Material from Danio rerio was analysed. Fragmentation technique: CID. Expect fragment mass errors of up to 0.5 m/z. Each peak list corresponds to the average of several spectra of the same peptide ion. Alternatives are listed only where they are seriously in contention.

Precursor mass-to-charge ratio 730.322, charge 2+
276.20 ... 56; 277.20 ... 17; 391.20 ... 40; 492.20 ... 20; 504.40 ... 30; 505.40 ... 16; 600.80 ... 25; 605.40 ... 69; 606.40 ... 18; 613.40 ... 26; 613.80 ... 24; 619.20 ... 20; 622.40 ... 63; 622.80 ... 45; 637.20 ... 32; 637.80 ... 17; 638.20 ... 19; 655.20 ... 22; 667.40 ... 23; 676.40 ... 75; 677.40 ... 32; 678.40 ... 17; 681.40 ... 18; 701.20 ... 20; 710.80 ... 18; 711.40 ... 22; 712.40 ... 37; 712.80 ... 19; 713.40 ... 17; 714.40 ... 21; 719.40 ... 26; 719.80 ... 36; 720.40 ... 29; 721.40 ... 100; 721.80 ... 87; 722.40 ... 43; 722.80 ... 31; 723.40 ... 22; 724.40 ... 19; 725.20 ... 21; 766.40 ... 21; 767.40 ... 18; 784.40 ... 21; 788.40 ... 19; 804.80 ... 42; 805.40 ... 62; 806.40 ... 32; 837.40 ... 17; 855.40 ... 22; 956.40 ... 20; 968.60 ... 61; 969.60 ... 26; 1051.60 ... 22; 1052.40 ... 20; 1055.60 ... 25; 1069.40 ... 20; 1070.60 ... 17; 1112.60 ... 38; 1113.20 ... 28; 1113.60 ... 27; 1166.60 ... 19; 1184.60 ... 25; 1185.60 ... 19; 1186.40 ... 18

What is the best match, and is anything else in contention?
{"TDMGSYEATLDTR": 0.99}

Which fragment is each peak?
precursor-H2O++ 721.40
y6 676.40
y5 605.40
y11++ 622.40
y7 805.40
y8 968.60
y2 276.20
y3 391.20
y10 1112.60
y7 isotope 806.40
y6 isotope 677.40
y4 504.40
y8 isotope 969.60
y9 1055.60
b11 1184.60
b6 655.20
b8 855.40
b7 784.40
b7-H2O 766.40
b10 1069.40
b5 492.20
b9 956.40
b11 isotope 1185.60
y7-NH3 788.40
b11-H2O 1166.60
y5 isotope 606.40
b8-H2O 837.40
b10 isotope 1070.60